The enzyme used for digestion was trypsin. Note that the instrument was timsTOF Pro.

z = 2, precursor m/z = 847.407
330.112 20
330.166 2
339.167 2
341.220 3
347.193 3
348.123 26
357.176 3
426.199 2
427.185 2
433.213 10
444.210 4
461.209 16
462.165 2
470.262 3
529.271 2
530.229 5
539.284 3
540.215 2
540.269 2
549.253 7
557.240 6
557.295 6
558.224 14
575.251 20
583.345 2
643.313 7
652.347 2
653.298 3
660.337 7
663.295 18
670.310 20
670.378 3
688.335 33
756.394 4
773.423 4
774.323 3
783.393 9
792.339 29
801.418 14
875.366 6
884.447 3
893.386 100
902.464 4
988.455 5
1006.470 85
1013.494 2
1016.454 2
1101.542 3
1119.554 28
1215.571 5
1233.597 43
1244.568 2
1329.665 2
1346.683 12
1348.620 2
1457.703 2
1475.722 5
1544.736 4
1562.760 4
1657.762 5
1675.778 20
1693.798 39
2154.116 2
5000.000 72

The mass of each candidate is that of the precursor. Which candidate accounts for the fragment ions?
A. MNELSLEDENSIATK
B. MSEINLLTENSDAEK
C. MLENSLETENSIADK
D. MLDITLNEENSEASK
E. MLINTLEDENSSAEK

B - MSEINLLTENSDAEK. The b and y ions that match come to 6 for A, 17 for B, 5 for C, 3 for D and 2 for E.

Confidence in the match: high, 99%
What each peak is: 347.193 (y3); 549.253 (y5); 663.295 (y6); 792.339 (y7); 893.386 (y8); 1006.470 (y9); 1119.554 (y10); 1233.597 (y11); 1346.683 (y12); 1475.722 (y13); 1562.760 (y14); 348.123 (b3); 461.209 (b4); 575.251 (b5); 688.335 (b6); 801.418 (b7); 902.464 (b8); 330.166 (y3-NH3); 444.210 (y4-H2O); 774.323 (y7-H2O); 988.455 (y9-H2O); 1101.542 (y10-H2O); 1329.665 (y12-NH3); 1457.703 (y13-H2O); 1544.736 (y14-H2O); 330.112 (b3-H2O); 557.240 (b5-H2O); 558.224 (b5-NH3); 1013.494 (b9-H2O); 433.213 (a4); 660.337 (a6); 773.423 (a7); 1693.798 (p); 339.167 (internal EIN-H2O); 341.220 (internal INL); 357.176 (internal EIN); 470.262 (internal EINL)